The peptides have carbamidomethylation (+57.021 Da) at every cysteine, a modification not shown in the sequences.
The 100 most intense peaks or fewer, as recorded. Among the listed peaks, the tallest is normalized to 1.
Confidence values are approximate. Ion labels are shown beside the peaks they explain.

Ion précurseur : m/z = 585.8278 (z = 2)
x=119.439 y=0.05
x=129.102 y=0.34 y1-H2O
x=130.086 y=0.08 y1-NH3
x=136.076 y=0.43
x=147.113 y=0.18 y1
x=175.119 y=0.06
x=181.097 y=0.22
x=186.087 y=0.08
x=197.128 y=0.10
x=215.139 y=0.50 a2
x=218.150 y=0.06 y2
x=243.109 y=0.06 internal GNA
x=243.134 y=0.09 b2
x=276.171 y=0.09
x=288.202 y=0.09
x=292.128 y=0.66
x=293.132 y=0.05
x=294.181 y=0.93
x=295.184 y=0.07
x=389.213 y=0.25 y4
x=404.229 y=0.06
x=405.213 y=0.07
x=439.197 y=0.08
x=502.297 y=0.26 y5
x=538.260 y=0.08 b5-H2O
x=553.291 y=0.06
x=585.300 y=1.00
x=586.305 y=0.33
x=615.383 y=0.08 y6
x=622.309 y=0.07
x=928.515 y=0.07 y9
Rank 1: EIANQIIGNAK, confident, 99%
Mods: none
Chemical formula: C50H87N15O17
Calculated monoisotopic mass: 1169.6404 Da
Share of listed intensity explained: 31%
Bonds covered: 6 of 10
From protein: Chemotaxis phosphatase CheX-like domain-containing protein (NAMH_0299, B9L7W4)

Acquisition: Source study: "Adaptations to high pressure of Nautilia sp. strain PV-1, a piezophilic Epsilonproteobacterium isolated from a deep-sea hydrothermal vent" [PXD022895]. Species sampled: Nautilia sp. PV-1. Recorded for this sample: strain: PV-1; material: cells; genome: NZ_CP026530. Enzymatic digestion was performed using trypsin. For these measurements the instrument was Q Exactive HF.